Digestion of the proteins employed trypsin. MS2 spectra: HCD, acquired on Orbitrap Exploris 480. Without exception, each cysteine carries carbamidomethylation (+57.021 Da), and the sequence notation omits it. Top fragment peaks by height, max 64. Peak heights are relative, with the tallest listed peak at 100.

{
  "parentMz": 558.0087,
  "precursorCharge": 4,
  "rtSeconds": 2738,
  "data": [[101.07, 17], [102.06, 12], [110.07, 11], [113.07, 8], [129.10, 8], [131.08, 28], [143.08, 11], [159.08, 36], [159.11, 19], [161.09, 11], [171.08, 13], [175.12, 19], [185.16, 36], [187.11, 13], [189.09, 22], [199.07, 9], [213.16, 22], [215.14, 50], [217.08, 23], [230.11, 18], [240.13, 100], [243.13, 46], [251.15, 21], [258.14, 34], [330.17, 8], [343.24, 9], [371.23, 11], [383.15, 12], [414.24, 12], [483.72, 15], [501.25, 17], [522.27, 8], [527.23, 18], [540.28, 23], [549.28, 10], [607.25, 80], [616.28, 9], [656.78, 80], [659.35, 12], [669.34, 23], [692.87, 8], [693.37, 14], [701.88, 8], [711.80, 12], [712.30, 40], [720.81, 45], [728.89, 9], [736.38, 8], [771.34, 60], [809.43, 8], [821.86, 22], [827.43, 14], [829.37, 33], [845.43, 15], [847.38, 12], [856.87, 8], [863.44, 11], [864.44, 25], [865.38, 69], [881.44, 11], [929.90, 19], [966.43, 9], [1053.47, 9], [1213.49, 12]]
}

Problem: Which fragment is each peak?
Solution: y1+ at 175.12, y7+ at 669.34, y8+ at 829.37, y9+ at 966.43, y9++ at 483.72, y10+ at 1053.47, y10++ at 527.23, y11+ at 1213.49, y11++ at 607.25, y12++ at 656.78, y13++ at 720.81, y14++ at 771.34, y15++ at 821.86, y16++ at 865.38, y17++ at 929.90, b2+ at 159.08, b3+ at 258.14, b4+ at 371.23, y13-H2O++ at 711.80, y13-NH3++ at 712.30, y16-NH3++ at 856.87, b3-H2O+ at 240.13, a2+ at 131.08, a4+ at 343.24, internal SV-CO at 159.11, internal ST-CO at 161.09, internal ST-H2O at 171.08, internal VL-CO at 185.16, internal SV at 187.11, internal ST at 189.09, internal ES-H2O at 199.07, internal VL at 213.16, internal LE-CO at 215.14, internal ES at 217.08, internal TQ at 230.11, internal LE at 243.13, internal LES at 330.17, immonium Q at 101.07, immonium E at 102.06, immonium H at 110.07

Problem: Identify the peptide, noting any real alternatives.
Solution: ASVLESTTQVCSHCGGSGHVR - 0.99

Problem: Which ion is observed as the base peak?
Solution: The ion at m/z 240.13 is b3-H2O+, corresponding to the first 3 residues (ASV), charge 1+ after loss of water.

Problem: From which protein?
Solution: Ribonuclease E (rne, Q1MIH4, Rhizobium johnstonii), residues 571 to 591 (other genes whose proteins hold it: 2).

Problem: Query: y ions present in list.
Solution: y1, y7, y8, y9, y10, y11, y12, y13, y14, y15, y16 and y17.

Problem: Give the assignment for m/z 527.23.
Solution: You are looking at y10++ at m/z 527.23, which corresponds to the last 10 residues (SHCGGSGHVR), charge 2+.